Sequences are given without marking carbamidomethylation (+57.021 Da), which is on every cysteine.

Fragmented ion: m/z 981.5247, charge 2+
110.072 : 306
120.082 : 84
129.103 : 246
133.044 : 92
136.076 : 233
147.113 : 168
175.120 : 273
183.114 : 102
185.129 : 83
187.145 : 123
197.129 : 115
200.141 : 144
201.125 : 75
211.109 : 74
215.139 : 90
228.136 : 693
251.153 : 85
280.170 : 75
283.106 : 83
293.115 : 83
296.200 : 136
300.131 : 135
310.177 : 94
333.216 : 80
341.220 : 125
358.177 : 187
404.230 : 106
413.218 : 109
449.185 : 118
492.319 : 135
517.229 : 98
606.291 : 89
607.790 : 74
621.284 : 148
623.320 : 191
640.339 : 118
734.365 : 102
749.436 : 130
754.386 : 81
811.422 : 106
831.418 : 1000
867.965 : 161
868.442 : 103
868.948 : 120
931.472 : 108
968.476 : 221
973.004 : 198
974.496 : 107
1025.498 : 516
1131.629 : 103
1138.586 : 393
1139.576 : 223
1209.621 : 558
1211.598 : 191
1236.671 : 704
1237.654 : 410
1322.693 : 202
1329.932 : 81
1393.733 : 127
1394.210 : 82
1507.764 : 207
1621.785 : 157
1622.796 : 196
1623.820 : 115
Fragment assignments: 831.418 y8; 228.136 b2; 1209.621 y12; 1025.498 y10; 1138.586 y11; 110.072 Imm-H; 175.120 y1; 968.476 y9; 1507.764 y16; 1322.693 y13; 973.004 p-NH3^2; 623.320 b7-NH3; 867.965 y18^2; 621.284 y6; 200.141 a2; 300.131 internal NGGA; 1393.733 y14; 341.220 b3; 640.339 b7; 811.422 y17^2; 404.230 y4; 1131.629 b12; 734.365 y7; 133.044 Imm-C(cam); 185.129 internal AI; 754.386 y16^2; 211.109 b2-NH3
Possible sequences:
#1 LNINGGAIALGHPLGCTGAR, very strong
Modified residues: only the fixed ones
Precursor error: +4.2 ppm
Matched intensity: 54%
Cleavages seen: 14 of 19
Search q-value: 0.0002
Protein match: acetyl-CoA C-acyltransferase (POT1, A0A1D8PRL6)
Position in protein: 355-374
Organism: Candida albicans
Measured neutral mass: 1961.035 Da
Stretches of unproven order: L1-N2, G15-C16, T17-A19

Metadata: The specimen is from Candida albicans. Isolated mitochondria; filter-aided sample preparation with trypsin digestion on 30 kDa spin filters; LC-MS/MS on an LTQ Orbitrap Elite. The sample: material: isolated mitochondria; extract: FASP trypsin digest. The protease here was trypsin. Data were collected with HCD fragmentation on LTQ Orbitrap Elite.